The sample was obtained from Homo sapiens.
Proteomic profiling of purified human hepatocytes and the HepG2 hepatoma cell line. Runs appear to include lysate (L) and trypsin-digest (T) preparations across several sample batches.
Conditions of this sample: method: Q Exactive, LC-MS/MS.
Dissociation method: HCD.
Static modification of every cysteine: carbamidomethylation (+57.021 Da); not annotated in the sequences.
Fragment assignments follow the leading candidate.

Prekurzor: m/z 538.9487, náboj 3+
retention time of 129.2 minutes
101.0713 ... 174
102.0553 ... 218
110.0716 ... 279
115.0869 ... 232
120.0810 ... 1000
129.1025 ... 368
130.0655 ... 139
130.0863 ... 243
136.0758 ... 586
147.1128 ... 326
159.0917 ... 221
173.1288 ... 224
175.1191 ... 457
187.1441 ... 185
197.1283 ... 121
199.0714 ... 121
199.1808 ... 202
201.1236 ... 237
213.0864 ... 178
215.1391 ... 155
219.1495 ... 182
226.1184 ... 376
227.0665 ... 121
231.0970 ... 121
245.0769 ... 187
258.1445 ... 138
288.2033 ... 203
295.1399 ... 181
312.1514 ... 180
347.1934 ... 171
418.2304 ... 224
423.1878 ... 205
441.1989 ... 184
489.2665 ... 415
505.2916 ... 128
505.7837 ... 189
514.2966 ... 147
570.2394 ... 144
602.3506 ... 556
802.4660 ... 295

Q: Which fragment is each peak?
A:
* 147.1128 = y1
* 347.1934 = y3
* 418.2304 = y4
* 489.2665 = y5
* 602.3506 = y6
* 802.4660 = y8
* 514.2966 = y10^2+
* 245.0769 = b2
* 129.1025 = y1-H2O
* 130.0863 = y1-NH3
* 258.1445 = y2-H2O
* 505.2916 = y10-H2O^2+
* 505.7837 = y10-NH3^2+
* 227.0665 = b2-H2O
* 441.1989 = b4-H2O
* 570.2394 = b5-H2O
* 102.0553 = a1
* 101.0713 = imm(Q)

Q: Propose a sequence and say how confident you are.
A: EDITEPQSILAAAEK (almost certain, 99%)

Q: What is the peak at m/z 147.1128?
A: The ion observed at m/z 147.1128 is y1. It represents the last residue (K), charge 1+.

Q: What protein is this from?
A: Glutathione S-transferase kappa 1 (GSTK1, Q9Y2Q3), residues 130 to 144.

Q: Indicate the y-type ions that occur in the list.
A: y1, y3, y4, y5, y6, y8 and y10.